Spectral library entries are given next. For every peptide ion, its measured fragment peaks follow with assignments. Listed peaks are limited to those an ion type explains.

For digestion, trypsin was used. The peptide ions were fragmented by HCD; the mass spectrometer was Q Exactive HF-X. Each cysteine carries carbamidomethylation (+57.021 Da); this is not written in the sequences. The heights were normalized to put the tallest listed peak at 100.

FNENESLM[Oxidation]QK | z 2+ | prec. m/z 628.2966
pic 120.0828 / 100 = immonium F
pic 129.1044 / 36 = y1-H2O
pic 130.0884 / 22 = y1-NH3
pic 147.1151 / 50 = y1
pic 245.0962 / 14 = b2-NH3
pic 258.1486 / 10 = y2-NH3
pic 262.1231 / 35 = b2
pic 275.1749 / 11 = y2
pic 422.2134 / 18 = y3
pic 622.3362 / 22 = y5
pic 751.3777 / 12 = y6
pic 801.4222 / 9 = y7-CH4SO
pic 865.4194 / 17 = y7
pic 930.4648 / 10 = y8-CH4SO
pic 994.4675 / 17 = y8
Confidence: 99%

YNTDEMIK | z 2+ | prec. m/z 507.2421
pic 102.0568 / 3 = immonium E
pic 129.1043 / 22 = y1-H2O
pic 130.0883 / 9 = y1-NH3
pic 136.0778 / 100 = immonium Y
pic 147.1150 / 17 = y1
pic 217.0854 / 2 = int(TD)
pic 245.0797 / 2 = int(DE)
pic 250.1225 / 4 = a2
pic 260.2011 / 8 = y2
pic 261.0912 / 9 = b2-NH3
pic 278.1175 / 10 = b2
pic 346.1293 / 6 = int(TDE)
pic 376.1234 / 3 = int(DEM)
pic 391.2435 / 5 = y3
pic 460.1744 / 2 = int(NTDE)
pic 477.1725 / 7 = b4-NH3
pic 498.7286 / 3 = parent-NH3++
pic 502.2804 / 2 = y4-H2O
pic 520.2875 / 7 = y4
pic 635.3174 / 6 = y5
pic 736.3664 / 21 = y6
pic 832.3980 / 4 = y7-H2O
pic 833.3857 / 12 = y7-NH3
pic 850.4097 / 17 = y7
Confidence: 99%

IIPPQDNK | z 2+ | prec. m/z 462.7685
pic 129.1044 / 8 = y1-H2O
pic 130.0882 / 2 = y1-NH3
pic 147.1151 / 4 = y1
pic 199.1835 / 70 = a2
pic 226.1224 / 3 = int(PQ)
pic 227.1788 / 17 = b2
pic 244.1333 / 3 = y2-NH3
pic 261.1596 / 19 = y2
pic 301.1549 / 7 = y5++
pic 323.1750 / 2 = int(PPQ)
pic 341.1527 / 3 = int(PQD)
pic 349.6821 / 100 = y6++
pic 376.1877 / 2 = y3
pic 438.2050 / 23 = int(PPQD)
pic 504.2498 / 3 = y4
pic 552.2468 / 4 = int(PPQDN)
pic 601.3029 / 25 = y5
pic 680.3502 / 5 = y6-H2O
pic 698.3571 / 91 = y6
Confidence: 99%

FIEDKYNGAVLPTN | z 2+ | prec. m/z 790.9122
pic 120.0828 / 6 = immonium F
pic 133.0627 / 6 = y1
pic 233.1683 / 11 = a2
pic 234.1119 / 19 = y2
pic 261.1622 / 5 = b2
pic 313.1550 / 13 = y3-H2O
pic 314.1374 / 6 = y3-NH3
pic 331.1659 / 100 = y3
pic 444.2526 / 14 = y4
pic 633.3364 / 5 = b5
pic 796.3951 / 4 = b6
pic 1038.5038 / 6 = b9
pic 1137.5743 / 8 = b10
pic 1250.6624 / 11 = b11
Confidence: 99%